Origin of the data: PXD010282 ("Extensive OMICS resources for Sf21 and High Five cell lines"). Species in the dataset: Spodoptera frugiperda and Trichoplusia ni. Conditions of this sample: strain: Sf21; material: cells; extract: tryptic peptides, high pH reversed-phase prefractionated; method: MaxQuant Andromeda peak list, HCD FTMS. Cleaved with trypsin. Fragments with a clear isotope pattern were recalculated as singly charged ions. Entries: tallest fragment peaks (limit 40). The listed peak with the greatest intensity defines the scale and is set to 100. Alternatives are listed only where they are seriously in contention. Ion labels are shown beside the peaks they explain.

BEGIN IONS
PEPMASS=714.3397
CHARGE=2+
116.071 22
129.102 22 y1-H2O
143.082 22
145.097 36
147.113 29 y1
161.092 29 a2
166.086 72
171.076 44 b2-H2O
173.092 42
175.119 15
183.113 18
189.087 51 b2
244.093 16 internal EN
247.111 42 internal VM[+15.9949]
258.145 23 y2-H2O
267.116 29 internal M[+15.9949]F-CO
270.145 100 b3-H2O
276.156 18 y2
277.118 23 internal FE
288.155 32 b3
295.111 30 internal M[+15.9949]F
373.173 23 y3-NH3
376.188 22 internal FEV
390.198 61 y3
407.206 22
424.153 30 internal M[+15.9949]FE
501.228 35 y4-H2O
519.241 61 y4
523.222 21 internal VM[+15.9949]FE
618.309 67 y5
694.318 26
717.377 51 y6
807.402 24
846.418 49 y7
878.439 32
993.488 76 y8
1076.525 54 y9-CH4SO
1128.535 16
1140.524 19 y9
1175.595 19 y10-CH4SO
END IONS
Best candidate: STVM[+15.9949]FEVVENEK, secure
PTMs: oxidation on M4
Molecular formula: C61H98N14O23S
Precursor error: -0.1 ppm
Share of listed intensity explained: 76%
Bonds covered: 10 of 11
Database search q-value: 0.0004
Observed mass: 1426.665 Da